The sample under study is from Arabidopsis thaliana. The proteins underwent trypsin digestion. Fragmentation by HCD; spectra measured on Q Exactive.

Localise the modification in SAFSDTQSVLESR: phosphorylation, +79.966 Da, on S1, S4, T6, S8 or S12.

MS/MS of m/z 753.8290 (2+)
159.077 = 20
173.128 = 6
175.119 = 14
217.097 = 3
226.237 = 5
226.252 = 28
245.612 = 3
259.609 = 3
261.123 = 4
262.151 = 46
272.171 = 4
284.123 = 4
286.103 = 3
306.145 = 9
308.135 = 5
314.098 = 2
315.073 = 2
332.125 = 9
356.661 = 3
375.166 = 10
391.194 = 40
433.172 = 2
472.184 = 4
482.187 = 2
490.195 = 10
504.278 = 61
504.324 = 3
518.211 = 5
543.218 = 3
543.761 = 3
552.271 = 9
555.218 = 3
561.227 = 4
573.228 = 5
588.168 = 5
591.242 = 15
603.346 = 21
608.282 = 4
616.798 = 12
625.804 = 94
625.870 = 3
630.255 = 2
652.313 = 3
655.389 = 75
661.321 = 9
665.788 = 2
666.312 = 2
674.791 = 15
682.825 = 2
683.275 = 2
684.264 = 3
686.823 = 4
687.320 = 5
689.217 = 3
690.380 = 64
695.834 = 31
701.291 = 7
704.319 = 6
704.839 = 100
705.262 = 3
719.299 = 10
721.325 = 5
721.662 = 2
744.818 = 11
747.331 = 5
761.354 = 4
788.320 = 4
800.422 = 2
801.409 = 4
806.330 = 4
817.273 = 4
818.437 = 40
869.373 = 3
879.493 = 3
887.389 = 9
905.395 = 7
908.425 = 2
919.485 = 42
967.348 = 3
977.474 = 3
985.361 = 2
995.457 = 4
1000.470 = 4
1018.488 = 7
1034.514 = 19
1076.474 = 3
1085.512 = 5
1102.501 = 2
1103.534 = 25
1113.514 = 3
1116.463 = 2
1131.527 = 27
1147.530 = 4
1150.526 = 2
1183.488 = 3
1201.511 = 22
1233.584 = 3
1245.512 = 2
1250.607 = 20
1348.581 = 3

b5 at 588.168, y8 at 919.485 and y9 at 1034.514 can be explained by S4 but not by T6. The assignment to S4 agrees with b2 at 159.077, y11 2+ at 674.791 and y10 at 1201.511, while the assignment to S1 does not. With the modification on S4 there is a fit to y6 at 690.380, y7 at 818.437 and y8 at 919.485; with it on S8 there is not. S4 is the site: SAFS[+79.9663]DTQSVLESR.

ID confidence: almost certain, 99%
Assigned peaks: y1 = 175.119 | y2 = 262.151 | y3 = 391.194 | y4 = 504.278 | y5 = 603.346 | y6 = 690.380 | y7 = 818.437 | y8 = 919.485 | y9 = 1034.514 | y10 = 1201.511 | y11 = 1348.581 | y11 2+ = 674.791 | b2 = 159.077 | b3 = 306.145 | b5 = 588.168 | b6 = 689.217 | b7 = 817.273 | b10 = 1116.463 | b11 = 1245.512 | y7-H2O = 800.422 | y7-NH3 = 801.409 | y10-H3PO4 = 1103.534 | y10-H3PO4 2+ = 552.271 | y11-H3PO4 = 1250.607 | y11-H3PO4 2+ = 625.804 | y11-H2O 2+ = 665.788 | y12-H3PO4 2+ = 661.321 | b4-H3PO4 = 375.166 | b5-H3PO4 = 490.195 | b6-H3PO4 = 591.242 | b7-H3PO4 = 719.299 | b8-H3PO4 = 806.330 | b9-H3PO4 = 905.395 | b9-H2O = 985.361 | b10-H3PO4 = 1018.488 | b11-H3PO4 = 1147.530 | precursor-H3PO4 2+ = 704.839 | precursor-H2O 2+ = 744.818 | internal FS[+79.9663] = 315.073